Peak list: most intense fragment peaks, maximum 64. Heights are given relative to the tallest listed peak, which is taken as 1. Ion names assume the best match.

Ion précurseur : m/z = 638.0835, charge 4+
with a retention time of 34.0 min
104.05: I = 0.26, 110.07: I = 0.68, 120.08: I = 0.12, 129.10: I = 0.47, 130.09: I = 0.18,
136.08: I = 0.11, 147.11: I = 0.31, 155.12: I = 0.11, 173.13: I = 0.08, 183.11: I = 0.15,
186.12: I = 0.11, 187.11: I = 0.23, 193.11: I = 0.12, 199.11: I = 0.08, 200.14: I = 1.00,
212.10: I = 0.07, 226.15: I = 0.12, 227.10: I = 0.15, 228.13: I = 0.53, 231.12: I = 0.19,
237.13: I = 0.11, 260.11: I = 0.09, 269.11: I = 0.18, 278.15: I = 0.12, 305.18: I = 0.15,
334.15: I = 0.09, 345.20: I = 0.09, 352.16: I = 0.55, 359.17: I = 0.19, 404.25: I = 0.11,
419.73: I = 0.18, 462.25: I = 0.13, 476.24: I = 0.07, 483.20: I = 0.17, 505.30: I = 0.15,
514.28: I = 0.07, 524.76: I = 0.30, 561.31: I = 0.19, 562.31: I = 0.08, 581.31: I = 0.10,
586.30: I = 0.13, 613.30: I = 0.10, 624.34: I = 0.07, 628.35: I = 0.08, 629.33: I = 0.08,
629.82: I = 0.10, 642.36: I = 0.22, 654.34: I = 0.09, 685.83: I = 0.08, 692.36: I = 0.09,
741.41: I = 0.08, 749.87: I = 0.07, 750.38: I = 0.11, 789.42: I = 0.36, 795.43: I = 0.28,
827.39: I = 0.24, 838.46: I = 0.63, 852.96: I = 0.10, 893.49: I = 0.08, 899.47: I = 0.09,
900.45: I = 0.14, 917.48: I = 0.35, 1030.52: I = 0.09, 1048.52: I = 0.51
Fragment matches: y1+ = 147.11 | y2+ = 278.15 | y4+ = 514.28 | y6+ = 741.41 | y7+ = 838.46 | y7++ = 419.73 | y15++ = 852.96 | b3+ = 352.16 | b4+ = 483.20 | b12++ = 685.83 | b13++ = 749.87 | y1-H2O+ = 129.10 | y1-NH3+ = 130.09 | y14-H2O++ = 795.43 | b3-H2O+ = 334.15 | b7-H2O+ = 827.39 | a2+ = 187.11 | internal PNLH = 462.25 | internal PNLHV = 561.31 | internal PELADK = 654.34 | internal PNLHVM = 692.36 | immonium M = 104.05 | immonium H = 110.07 | b13++ iso1 = 750.38
Interpretation: DVHMPKHPELADKNVPNLHVMK
Confidence: 0.90
Elemental formula: C112H181N33O31S2 | Intensity explained: 44% | Bond coverage: 10 of 21 | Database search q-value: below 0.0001

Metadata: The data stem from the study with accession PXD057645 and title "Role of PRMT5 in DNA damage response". The sample material stems from Homo sapiens. Peptides were generated by digestion with trypsin. Which instrument and fragmentation? Orbitrap Exploris 240 and HCD.